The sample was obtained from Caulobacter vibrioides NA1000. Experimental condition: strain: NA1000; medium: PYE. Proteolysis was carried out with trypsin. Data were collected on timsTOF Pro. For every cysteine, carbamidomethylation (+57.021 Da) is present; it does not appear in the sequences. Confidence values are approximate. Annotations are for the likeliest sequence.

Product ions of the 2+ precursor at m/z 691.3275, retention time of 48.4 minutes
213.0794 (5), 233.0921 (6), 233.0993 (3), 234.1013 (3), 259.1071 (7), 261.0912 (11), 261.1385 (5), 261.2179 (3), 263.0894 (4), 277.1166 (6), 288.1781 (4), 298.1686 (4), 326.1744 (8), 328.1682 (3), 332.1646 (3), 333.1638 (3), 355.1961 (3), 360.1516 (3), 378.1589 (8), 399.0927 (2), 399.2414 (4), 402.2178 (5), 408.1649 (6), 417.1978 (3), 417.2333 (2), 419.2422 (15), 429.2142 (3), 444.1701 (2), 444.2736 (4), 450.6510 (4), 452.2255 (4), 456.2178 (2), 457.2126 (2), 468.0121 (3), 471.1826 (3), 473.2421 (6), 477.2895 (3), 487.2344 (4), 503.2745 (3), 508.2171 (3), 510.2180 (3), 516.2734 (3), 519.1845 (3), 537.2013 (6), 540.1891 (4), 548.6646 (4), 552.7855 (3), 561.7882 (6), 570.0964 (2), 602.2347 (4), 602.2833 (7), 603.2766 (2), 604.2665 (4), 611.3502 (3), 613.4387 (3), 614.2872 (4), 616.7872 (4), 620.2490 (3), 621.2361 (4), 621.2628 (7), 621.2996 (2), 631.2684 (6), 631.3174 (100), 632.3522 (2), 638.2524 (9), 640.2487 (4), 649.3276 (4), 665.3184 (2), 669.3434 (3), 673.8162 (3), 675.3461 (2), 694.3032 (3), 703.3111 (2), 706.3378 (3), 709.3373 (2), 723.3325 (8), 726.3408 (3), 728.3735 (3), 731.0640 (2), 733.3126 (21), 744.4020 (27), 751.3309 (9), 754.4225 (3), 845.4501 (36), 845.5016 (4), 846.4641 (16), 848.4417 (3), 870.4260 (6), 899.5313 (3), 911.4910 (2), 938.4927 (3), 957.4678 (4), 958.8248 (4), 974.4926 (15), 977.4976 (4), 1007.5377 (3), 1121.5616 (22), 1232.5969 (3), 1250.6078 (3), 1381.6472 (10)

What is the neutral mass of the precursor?
(m/z − 1.00728) × 2 = 1380.640 Da.

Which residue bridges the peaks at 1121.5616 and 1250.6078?
Measured gap 129.0462 versus residue mass 129.0426: a match to glutamate (E).

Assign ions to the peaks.
631.3174  y5
845.4501  y7
744.4020  y6
1121.5616  y9
733.3126  b6-H2O
419.2422  y3
974.4926  y8
261.0912  b2
1381.6472  prec
638.2524  b5
751.3309  b6
259.1071  EF-H2O internal
537.2013  b4
408.1649  b3
277.1166  EF internal
233.0921  a2
402.2178  y3-NH3
614.2872  y5-NH3
957.4678  y8-NH3
620.2490  b5-H2O
519.1845  b4-H2O
1250.6078  y10
1232.5969  y10-H2O

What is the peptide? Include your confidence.
#1 MEFETLPDPFR | 99%

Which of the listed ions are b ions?
b2, b3, b4, b5 and b6.